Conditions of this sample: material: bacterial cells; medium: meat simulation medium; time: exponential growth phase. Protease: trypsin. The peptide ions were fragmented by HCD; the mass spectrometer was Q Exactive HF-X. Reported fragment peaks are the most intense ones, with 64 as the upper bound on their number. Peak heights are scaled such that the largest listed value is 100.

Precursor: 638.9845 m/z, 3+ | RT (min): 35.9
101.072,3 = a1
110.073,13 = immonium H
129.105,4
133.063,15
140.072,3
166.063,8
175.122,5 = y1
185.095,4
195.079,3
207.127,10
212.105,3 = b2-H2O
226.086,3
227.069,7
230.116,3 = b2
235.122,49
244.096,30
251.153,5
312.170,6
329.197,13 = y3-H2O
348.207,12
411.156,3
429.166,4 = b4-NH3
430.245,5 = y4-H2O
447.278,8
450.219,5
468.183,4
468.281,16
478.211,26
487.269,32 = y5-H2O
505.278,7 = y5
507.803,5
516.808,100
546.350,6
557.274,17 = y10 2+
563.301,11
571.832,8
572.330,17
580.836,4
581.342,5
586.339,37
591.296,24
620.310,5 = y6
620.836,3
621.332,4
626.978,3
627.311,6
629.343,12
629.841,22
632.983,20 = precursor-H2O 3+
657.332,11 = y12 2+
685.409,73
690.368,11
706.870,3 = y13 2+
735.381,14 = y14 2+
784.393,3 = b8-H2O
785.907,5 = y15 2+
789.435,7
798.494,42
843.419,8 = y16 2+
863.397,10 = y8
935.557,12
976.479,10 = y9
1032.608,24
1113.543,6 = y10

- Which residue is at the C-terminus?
  Arginine (R).

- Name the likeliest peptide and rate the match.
  QTDTGVTVHLNEDGTTAR, 0.99
Probable co-eluting peptide: DQPHIVVGTPGR [z=2] - b2 244.10, b4 478.21, y6 586.34, b5 591.30, y7 685.41, b6 690.37, b7 789.44, y8 798.49, y9 935.56, y10 1032.61